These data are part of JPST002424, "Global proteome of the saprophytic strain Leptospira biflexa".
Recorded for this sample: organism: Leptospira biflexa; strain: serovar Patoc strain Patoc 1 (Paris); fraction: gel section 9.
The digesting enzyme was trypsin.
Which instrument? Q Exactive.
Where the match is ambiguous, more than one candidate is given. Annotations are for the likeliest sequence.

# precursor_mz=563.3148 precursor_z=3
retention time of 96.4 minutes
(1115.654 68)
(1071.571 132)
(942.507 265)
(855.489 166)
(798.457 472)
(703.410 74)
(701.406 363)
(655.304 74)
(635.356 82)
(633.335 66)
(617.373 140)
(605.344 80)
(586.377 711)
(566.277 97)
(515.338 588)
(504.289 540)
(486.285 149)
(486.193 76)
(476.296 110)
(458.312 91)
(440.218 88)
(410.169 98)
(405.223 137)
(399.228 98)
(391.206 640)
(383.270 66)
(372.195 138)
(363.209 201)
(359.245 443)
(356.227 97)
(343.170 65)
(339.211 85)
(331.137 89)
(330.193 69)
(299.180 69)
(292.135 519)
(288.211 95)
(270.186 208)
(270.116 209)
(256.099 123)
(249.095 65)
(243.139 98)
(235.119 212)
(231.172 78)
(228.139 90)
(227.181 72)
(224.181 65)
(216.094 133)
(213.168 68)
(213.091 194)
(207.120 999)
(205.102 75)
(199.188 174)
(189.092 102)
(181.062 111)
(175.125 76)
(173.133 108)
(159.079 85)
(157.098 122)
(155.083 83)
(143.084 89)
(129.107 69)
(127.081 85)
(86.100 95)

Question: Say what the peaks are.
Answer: 207.120 (a2); 586.377 (y6); 391.206 (b4); 515.338 (y5); 504.289 (b5); 292.135 (b3); 798.457 (y8); 359.245 (y3); 701.406 (y7); 942.507 (y10); 235.119 (b2); 270.116 (internal-GPD); 270.186 (internal-GVL); 363.209 (a4); 213.091 (internal-PD); 855.489 (y9); 486.285 (b5-H2O); 617.373 (b6); 1071.571 (y11); 157.098 (internal-GV); 476.296 (a5); 243.139 (internal-IE); 356.227 (internal-LIE); 86.100 (imm L/I); 288.211 (y2); 458.312 (y4); 228.139 (internal-AGV); 440.218 (internal-PDAGV); 155.083 (internal-GP); 175.125 (y1); 205.102 (internal-FG); 227.181 (internal-LI); 129.107 (internal-GV-CO); 299.180 (internal-AGVA); 383.270 (internal-GVLI); 343.170 (internal-DAGV)

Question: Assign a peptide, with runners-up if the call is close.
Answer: SFGVLIESGPDAGVALR, very strong, 99%

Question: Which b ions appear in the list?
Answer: b2, b3, b4, b5 and b6.

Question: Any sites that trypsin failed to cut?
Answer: Count: 0.

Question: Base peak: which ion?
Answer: The peak at m/z 207.120 comes from a2, that is, the first 2 residues (SF), charge 1+, minus CO.

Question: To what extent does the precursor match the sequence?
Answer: The m/z should be 563.3053 in theory, so the error is +16.9 ppm.